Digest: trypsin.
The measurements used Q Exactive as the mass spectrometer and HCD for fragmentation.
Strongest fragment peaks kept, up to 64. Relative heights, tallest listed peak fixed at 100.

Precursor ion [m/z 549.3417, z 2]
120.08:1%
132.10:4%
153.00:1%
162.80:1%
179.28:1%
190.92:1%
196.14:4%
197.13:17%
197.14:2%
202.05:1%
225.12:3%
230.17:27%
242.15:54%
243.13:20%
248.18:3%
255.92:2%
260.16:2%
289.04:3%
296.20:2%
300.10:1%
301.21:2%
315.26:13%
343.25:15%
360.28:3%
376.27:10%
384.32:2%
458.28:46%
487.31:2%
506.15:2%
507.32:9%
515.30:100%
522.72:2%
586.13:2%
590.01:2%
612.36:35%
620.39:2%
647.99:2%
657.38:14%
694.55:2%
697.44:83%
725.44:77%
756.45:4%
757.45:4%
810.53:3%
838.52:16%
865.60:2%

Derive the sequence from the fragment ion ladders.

The precursor ion (m/z 549.3417, charge 2+) has a neutral mass of 1096.669 Da.

b series from the N-terminal end, starting value H+ (1.007):
b1 343.25: +342.24 = L/I with the terminal +229.16
b2 458.28: +115.03 = D
b3 515.30: +57.02 = G
b4 612.36: +97.06 = P
b5 725.44: +113.08 = L/I
b6 838.52: +113.08 = L/I
Last b -> MH+ - H2O (whole peptide): 241.15 = a gap that could be L/I + Q

Sequence with mass gaps: (tmt)-LDGPLL<gap 241.15>. L is written for L/I.

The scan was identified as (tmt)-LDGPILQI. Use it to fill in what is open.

- QI: calculated 241.143, observed 241.15
Calculated mass 1096.670 Da; observed 1096.669 Da.

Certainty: 0.99
Fragment annotation: 132.10 [y1] | 260.16 [y2] | 343.25 [b1] | 458.28 [b2] | 515.30 [b3] | 612.36 [b4] | 725.44 [b5] | 838.52 [b6] | 242.15 [y2-H2O] | 243.13 [y2-NH3] | 315.26 [a1] | 487.31 [a3] | 697.44 [a5] | 810.53 [a6] | 230.17 [intact tag]